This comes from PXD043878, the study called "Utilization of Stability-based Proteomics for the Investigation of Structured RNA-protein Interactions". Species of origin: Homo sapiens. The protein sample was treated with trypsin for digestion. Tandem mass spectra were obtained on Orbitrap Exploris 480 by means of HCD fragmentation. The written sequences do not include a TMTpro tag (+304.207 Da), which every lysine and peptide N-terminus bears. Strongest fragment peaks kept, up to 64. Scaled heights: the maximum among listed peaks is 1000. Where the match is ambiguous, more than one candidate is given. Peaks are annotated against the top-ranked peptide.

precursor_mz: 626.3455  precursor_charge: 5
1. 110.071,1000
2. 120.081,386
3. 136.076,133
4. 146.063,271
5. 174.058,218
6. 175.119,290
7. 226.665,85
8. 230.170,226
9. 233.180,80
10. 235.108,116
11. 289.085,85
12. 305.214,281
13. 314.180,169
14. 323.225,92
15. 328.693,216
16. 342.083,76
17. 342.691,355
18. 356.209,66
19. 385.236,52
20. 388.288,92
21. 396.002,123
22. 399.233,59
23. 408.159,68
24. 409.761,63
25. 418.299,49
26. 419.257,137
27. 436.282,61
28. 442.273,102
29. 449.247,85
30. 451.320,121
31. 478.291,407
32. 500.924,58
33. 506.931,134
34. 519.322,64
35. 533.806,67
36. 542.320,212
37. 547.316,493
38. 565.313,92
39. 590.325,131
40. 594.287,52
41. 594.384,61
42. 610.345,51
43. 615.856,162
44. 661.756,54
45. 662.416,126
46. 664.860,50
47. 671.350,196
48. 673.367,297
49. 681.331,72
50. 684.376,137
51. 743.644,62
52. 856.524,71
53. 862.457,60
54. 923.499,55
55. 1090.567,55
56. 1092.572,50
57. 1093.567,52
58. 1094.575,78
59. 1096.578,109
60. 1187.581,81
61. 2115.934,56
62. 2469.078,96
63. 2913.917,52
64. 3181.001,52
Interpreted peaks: 451.320 y1, 565.313 y6²⁺, 671.350 y8²⁺, 419.257 b1, 547.316 b2, 684.376 b3, 342.691 b3²⁺, 399.233 b4²⁺, 519.322 a2, 110.071 H immonium, 136.076 Y immonium, 305.214 cleaved tag
Candidate peptides: {"NQHLVSQQKDPDTEEYRK": 0.90}
Chemical formula: C117[13C]21H222N32[15N]6O43; Calculated mass: 3126.6880 Da; Share of listed intensity explained: 34%; Bond coverage: 7 of 17; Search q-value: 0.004; Protein match: Nucleoprotein TPR (TPR, P12270); Neutral mass: 3126.691 Da; Residues the ladder does not order: V5-D10, P11-D12, T13-R17